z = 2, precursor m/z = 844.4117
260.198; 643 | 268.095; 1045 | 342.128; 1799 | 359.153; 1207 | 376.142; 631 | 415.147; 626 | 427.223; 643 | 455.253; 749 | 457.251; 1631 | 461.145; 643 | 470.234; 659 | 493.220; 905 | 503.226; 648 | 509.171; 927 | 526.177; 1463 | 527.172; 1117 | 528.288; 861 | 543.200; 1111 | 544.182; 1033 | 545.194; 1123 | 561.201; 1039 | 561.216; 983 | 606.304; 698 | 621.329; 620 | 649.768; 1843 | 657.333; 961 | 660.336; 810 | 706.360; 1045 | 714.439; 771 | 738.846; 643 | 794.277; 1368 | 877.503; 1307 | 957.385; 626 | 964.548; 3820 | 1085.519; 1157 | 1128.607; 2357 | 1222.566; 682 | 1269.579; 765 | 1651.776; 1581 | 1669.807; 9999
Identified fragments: 260.198 y2 | 714.439 y6 | 877.503 y7 | 964.548 y8 | 359.153 b3 | 561.216 b5 | 342.128 b3-17 | 543.200 b5-18 | 544.182 b5-17 | 794.277 b7-17
Candidate sequences: {"QTESDYSYNNLILK": "90%"}
Elemental formula: C74H114N18O27
From protein: UDP-glucose ceramide glucosyltransferase-like 1 (UGGT2, A0AAA9RVW3)
Measured neutral mass: 1686.809 Da
Stretches of unproven order: Q1-E3, S4-D5, N9-I12, L13-K14

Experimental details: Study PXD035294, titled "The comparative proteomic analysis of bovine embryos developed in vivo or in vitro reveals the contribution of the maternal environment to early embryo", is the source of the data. The sample material stems from Bos taurus. Recorded for this sample: material: pool of 4 embryos; time: 4-6 cell stage. The digesting enzyme was trypsin. Spectra from timsTOF.